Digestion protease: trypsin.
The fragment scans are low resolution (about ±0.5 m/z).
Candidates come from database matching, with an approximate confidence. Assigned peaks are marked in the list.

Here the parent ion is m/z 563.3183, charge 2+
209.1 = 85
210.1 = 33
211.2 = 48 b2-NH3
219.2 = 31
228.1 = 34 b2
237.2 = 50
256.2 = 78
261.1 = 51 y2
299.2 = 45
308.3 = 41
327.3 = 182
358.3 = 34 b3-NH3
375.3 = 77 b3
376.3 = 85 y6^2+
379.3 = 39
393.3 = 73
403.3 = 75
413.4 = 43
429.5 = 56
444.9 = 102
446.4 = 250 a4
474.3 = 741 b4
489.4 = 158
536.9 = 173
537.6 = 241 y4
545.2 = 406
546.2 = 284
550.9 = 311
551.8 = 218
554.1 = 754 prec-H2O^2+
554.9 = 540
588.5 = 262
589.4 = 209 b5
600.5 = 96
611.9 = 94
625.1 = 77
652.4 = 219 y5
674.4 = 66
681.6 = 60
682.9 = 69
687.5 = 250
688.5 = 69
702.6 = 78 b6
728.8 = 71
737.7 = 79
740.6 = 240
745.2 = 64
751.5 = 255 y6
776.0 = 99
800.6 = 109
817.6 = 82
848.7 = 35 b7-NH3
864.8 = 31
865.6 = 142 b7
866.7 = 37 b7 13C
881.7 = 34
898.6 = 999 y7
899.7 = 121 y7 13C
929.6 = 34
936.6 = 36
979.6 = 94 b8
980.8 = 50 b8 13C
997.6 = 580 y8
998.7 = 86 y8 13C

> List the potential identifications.
KVFVDLYNK (99%)

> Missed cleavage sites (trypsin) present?
Count: 1. Location: after K1.

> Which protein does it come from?
Valine--tRNA ligase (valS, A6QHJ8), residues 156 to 164.

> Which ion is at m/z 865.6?
Peak m/z 865.6 -> b7: the first 7 residues (KVFVDLY), charge 1+.